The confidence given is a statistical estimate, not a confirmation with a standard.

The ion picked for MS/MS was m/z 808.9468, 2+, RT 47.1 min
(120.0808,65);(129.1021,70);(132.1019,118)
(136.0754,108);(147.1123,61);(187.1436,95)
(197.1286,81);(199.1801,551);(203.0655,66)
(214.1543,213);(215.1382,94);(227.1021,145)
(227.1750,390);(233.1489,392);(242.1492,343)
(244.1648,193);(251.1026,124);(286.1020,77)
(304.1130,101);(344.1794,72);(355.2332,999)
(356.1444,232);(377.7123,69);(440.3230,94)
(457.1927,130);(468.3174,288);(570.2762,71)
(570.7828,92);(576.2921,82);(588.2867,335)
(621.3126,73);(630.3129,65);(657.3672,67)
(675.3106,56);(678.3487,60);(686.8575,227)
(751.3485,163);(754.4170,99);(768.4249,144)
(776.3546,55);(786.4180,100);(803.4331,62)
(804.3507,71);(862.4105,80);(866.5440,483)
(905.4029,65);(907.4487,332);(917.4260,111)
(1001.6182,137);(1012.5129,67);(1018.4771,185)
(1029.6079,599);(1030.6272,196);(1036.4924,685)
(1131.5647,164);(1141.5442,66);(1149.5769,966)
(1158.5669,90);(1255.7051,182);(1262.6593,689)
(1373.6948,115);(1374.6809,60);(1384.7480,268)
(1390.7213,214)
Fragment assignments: y1 132.1019; y2 233.1489; y5 588.2867; y6 751.3485; y7 907.4487; y8 1036.4924; y9 1149.5769; y10 1262.6593; y11 1390.7213; b2 227.1750; b3 355.2332; b4 468.3174; b7 866.5440; b8 1029.6079; b10 1255.7051; b11 1384.7480; y2-H2O 215.1382; y3-H2O 344.1794; y5-H2O 570.2762; y8-H2O 1018.4771; y9-H2O 1131.5647; y11-NH3 1373.6948; y11-H2O(2+) 686.8575; a2 199.1801; a4 440.3230; a8 1001.6182; LQ-CO internal 214.1543; PE internal 227.1021; LQ internal 242.1492; PEE internal 356.1444; PEET internal 457.1927; immonium Y 136.0754
Assignment: LLQIIERYPEETL, probability 99%
Mods: none; Chemical formula: C74H121N17O23; Monoisotopic mass: 1615.8821 Da; Protein match: DNA-dependent protein kinase catalytic subunit (PRKDC, P78527); Neutral mass: 1615.879 Da

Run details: The origin of the sample is Homo sapiens. Fragmentation = HCD.